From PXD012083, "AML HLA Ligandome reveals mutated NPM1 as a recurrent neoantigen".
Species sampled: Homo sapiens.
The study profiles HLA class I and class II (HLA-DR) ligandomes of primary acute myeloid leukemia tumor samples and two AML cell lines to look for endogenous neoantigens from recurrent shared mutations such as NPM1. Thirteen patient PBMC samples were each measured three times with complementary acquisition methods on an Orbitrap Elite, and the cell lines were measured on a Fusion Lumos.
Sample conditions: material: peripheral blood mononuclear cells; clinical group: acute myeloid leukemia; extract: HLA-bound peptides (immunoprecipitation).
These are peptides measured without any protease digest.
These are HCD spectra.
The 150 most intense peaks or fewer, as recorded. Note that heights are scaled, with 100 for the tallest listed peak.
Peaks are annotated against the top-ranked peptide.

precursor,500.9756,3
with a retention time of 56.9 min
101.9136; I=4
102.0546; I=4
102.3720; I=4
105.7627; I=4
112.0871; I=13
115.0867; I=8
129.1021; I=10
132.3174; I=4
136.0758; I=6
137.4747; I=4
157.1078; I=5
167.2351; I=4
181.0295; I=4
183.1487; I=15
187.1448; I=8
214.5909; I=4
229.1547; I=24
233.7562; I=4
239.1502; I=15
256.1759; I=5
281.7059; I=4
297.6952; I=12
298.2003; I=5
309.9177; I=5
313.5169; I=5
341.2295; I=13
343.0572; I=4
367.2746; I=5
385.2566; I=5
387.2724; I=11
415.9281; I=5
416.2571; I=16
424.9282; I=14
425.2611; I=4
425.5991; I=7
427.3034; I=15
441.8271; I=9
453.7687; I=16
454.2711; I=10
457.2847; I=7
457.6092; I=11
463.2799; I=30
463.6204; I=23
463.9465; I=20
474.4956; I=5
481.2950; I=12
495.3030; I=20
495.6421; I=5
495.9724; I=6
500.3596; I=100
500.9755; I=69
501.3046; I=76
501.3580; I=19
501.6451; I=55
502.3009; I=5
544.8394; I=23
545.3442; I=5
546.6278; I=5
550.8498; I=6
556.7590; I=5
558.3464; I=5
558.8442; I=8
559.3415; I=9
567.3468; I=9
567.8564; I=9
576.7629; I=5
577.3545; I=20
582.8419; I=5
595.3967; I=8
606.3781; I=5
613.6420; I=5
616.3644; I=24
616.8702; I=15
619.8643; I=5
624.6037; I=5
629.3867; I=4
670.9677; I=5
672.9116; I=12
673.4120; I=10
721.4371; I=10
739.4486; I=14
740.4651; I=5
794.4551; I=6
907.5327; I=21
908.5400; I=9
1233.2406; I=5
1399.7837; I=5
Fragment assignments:
229.1547 y2 +PI
385.2566 y3 +R
595.3967 y5 +PI
739.4486 y7 +SG
907.5327 y9 +PA
616.3644 y12^2 +APR
672.9116 y13^2 +I
341.2295 b3 +RIA
297.6952 b5^2 +PR
453.7687 b9^2
558.8442 b11^2 +PI
721.4371 y7-H2O
577.3545 b5-NH3
416.2571 b8-H2O^2
495.3030 prec-NH3^3
500.9755 prec^3
112.0871 imm(R-NH3)
454.2711 b9^2 M+1
495.6421 prec-NH3^3 M+1
495.9724 prec-NH3^3 M+2
559.3415 b11^2 M+1
616.8702 y12^2 M+1
673.4120 y13^2 M+1
908.5400 y9 M+1
Candidate sequences:
  RIAPRPASGPIRPI (high)
PTMs: none; Monoisotopic mass: 1499.9049 Da; Precursor mass error: +0.1 ppm; Matched intensity: 34%; Bond coverage: 8 of 13; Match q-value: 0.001; From protein: Large ribosomal subunit protein eL13 (RPL13, P26373); Location: 45-58; Species: Homo sapiens; Precursor neutral mass: 1499.905 Da